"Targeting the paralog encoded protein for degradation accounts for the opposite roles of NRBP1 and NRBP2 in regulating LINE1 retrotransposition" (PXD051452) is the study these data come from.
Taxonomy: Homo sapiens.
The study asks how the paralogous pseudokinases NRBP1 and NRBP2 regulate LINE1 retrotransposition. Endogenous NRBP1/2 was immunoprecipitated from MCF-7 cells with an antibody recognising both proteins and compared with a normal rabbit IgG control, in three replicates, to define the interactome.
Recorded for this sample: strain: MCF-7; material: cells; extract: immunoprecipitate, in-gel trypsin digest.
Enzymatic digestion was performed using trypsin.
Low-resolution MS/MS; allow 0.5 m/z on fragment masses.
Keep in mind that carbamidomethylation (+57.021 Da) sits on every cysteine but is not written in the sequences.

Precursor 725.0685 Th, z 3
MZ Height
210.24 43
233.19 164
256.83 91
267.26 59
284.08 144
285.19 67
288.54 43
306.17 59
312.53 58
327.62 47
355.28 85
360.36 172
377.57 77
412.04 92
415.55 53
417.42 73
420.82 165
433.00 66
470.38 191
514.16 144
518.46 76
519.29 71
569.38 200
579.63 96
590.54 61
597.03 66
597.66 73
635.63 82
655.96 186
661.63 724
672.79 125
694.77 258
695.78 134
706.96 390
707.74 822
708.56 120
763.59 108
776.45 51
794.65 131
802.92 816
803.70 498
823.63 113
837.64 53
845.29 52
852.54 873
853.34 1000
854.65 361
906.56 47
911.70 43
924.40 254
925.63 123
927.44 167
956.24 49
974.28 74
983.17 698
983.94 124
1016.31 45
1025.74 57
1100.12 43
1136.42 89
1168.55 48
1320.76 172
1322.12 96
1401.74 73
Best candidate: VVRDPPLQMDVASILHLNR
How sure: 90%
Monoisotopic mass: 2172.1837 Da; Mass error: -0.0 ppm; Bond coverage: 5 of 18; Species: Homo sapiens; Neutral mass: 2172.184 Da; Order taken from the database: V1-R3, P6-M9, D10-A12, S13-R19
Matched peaks: {"284.08": "b5^2", "355.28": "b3", "470.38": "b4", "569.38": "y10^2", "661.63": "b12^2", "852.54": "y7", "906.56": "y8-17"}